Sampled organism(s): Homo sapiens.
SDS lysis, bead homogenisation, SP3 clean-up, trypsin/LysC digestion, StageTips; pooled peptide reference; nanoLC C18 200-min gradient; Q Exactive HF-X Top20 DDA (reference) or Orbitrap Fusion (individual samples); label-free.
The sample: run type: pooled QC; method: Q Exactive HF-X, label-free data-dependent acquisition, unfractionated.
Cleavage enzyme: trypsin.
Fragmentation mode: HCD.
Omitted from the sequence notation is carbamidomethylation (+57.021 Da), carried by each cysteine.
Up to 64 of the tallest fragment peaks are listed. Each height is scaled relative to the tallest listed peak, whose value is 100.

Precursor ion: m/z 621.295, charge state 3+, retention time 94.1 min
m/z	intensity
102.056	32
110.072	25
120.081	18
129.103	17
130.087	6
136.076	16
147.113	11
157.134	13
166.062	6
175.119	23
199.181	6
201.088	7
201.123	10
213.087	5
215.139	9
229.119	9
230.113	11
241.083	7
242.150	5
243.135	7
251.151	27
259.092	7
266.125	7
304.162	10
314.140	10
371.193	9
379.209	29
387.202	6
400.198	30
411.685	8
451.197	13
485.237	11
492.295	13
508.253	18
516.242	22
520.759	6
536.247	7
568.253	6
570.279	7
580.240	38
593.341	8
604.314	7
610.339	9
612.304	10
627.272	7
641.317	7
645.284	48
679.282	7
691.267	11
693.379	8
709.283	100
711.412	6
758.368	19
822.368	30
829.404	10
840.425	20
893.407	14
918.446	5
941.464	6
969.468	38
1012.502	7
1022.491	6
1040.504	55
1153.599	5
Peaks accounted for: 175.119 -> y1; 304.162 -> y2; 451.197 -> y3; 580.240 -> y4; 709.283 -> y5; 822.368 -> y6; 411.685 -> y6^2; 893.407 -> y7; 400.198 -> b3; 610.339 -> b5; 840.425 -> b7; 969.468 -> b8; 485.237 -> b8^2; 1040.504 -> b9; 520.759 -> b9^2; 1153.599 -> b10; 387.202 -> y3-CH4SO; 516.242 -> y4-CH4SO; 645.284 -> y5-CH4SO; 691.267 -> y5-H2O; 758.368 -> y6-CH4SO; 829.404 -> y7-CH4SO; 693.379 -> b6-H2O; 1022.491 -> b9-H2O; 201.088 -> internal EA; 215.139 -> internal LT; 241.083 -> internal EE-H2O; 243.135 -> internal IE; 259.092 -> internal EE; 570.279 -> internal PLTEE; 641.317 -> internal PLTEEA; 102.056 -> imm(E); 110.072 -> imm(H); 136.076 -> imm(Y)
Call: YVHPLTEEAIEEM(ox)ER
Probability correct: 0.99
Formula: C80H124N20O29S
Bond coverage: 10 of 14
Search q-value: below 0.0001
Taxon: Homo sapiens
Residues whose order the peaks leave open: Y1-H3, P4-L5, T6-E7